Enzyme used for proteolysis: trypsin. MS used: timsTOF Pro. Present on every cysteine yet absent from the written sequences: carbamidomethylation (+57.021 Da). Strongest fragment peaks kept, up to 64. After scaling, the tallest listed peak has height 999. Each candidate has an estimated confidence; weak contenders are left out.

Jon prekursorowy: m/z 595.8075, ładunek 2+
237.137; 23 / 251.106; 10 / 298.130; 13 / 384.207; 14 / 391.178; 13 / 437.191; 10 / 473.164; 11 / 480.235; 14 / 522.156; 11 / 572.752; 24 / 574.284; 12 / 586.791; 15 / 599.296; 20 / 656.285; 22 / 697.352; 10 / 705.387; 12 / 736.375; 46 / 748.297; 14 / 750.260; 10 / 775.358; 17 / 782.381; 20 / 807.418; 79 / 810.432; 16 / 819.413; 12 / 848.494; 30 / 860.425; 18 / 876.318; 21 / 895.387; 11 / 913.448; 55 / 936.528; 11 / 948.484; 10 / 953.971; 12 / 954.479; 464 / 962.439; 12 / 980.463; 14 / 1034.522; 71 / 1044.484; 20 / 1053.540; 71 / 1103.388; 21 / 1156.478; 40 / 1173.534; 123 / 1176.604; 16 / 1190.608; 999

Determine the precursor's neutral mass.
Take the m/z, subtract 1.00728, multiply what remains by 2, and you get 1189.600 Da.

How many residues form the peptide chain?
It contains 12 residues.

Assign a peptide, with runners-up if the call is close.
1. HVFAGSLSGGMK	secure

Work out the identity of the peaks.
{"y8": 736.375, "y9 +A": 807.418, "y10 +F": 954.479, "y11 +V": 1053.540, "b2 +HV": 237.137, "b3 +F": 384.207, "b6 +AGS": 599.296, "b10": 913.448, "b11 +M": 1044.484, "precursor-H2O^2": 586.791, "precursor": 1190.608}